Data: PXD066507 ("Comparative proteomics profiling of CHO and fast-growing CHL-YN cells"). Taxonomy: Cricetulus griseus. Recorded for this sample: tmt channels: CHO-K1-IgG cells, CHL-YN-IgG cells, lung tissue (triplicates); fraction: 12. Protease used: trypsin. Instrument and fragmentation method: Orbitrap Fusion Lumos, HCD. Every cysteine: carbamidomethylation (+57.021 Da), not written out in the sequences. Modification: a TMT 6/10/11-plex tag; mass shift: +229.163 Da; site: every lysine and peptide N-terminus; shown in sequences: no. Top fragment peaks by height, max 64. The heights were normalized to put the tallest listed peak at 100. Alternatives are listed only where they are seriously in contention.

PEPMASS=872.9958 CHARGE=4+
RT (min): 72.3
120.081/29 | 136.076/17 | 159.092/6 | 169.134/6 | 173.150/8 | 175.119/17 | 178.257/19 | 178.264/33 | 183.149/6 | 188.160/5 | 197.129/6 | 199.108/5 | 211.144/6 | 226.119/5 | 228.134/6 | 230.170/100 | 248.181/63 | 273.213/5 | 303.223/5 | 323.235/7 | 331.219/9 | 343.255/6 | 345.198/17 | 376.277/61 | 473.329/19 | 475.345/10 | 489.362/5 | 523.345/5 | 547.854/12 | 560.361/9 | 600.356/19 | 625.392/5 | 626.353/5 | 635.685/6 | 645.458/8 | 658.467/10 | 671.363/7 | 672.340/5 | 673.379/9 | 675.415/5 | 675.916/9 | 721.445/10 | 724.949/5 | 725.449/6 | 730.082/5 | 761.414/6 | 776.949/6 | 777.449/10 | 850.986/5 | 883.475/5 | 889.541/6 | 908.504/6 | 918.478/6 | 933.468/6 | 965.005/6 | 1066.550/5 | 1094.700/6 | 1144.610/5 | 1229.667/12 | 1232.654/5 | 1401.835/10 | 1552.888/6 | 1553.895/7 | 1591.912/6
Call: AKPPLEPGTVLYEAELSQFAEDIRK
Posterior probability: 90%
Also possible: none in contention
Molecular formula: C151[13C]12H261N34[15N]3O46
Cleavages seen: 7 of 24
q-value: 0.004
From protein: Niban apoptosis regulator 1 (Niban1, G3H9S0)
Position in protein: 61-85
Protein's organism: Cricetulus griseus
Peaks accounted for: {"120.081": "immonium F", "136.076": "immonium Y", "230.170": "cleaved tag", "273.213": "a1+", "323.235": "y3++", "376.277": "y1+", "547.854": "b6++", "645.458": "y3+", "658.467": "b2+", "675.415": "b9++", "724.949": "b10++", "725.449": "b10++ isotope", "889.541": "y5+", "1094.700": "b6+"}